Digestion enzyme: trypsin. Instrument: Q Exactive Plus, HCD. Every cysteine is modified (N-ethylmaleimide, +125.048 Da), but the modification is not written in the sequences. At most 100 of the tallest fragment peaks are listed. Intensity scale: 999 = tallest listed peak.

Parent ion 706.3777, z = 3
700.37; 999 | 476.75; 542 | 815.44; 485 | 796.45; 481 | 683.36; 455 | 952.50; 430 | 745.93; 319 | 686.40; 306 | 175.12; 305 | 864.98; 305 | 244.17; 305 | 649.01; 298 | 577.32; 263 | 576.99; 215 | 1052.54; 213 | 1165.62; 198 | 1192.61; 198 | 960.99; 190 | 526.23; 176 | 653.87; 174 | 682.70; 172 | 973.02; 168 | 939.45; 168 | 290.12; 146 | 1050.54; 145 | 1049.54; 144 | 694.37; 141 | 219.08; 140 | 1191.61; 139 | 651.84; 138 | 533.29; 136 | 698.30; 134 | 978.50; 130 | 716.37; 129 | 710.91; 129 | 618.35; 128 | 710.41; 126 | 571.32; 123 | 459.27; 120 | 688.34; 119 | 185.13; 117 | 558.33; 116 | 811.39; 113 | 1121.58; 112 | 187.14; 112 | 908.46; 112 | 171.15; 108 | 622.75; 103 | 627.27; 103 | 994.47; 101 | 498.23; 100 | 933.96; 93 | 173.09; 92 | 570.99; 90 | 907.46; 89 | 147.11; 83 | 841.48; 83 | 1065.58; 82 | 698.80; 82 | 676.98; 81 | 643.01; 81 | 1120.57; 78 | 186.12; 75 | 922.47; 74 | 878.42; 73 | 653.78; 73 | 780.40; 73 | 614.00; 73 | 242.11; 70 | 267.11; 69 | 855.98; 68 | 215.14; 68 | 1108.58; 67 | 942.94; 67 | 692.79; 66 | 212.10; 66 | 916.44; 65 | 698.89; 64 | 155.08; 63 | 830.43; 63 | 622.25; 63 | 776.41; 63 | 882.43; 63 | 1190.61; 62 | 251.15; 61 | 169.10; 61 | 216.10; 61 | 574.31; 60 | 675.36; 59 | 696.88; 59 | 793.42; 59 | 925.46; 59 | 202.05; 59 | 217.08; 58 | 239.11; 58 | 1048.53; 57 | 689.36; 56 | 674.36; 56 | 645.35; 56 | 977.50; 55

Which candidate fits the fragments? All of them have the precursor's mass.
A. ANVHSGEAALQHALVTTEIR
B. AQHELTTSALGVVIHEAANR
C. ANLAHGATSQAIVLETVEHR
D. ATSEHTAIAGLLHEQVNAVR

Answer: D
Matched b and y ions by option: 1 for A, 5 for B, 1 for C and 29 for D.

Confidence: very high, 99%
Fragment ions: {"b2-H2O+": 155.08, "b2+": 173.09, "y1+": 175.12, "AI internal": 185.13, "SE internal": 217.08, "HT internal": 239.11, "b3-H2O+": 242.11, "LH internal": 251.15, "EH internal": 267.11, "y4+": 459.27, "y8++": 476.75, "a5+": 498.23, "b5+": 526.23, "y9++": 533.29, "y5+": 558.33, "b12-H2O++": 574.31, "y11++": 618.35, "b6+": 627.27, "y12-NH3++": 645.35, "y18+++": 649.01, "b13++": 651.84, "y12++": 653.87, "y19+++": 682.70, "y6+": 686.40, "b7+": 698.30, "precursor-H2O+++": 700.37, "y13++": 710.41, "y13++ iso1": 710.91, "b14++": 716.37, "y14++": 745.93, "b15++": 780.40, "y15++": 796.45, "b8+": 811.39, "y7+": 815.44, "y16-H2O++": 855.98, "y16++": 864.98, "b9+": 882.43, "b18++": 922.47, "b10+": 939.45, "y8+": 952.50, "y18++": 973.02, "b11+": 1052.54, "y9+": 1065.58, "b12+": 1165.62}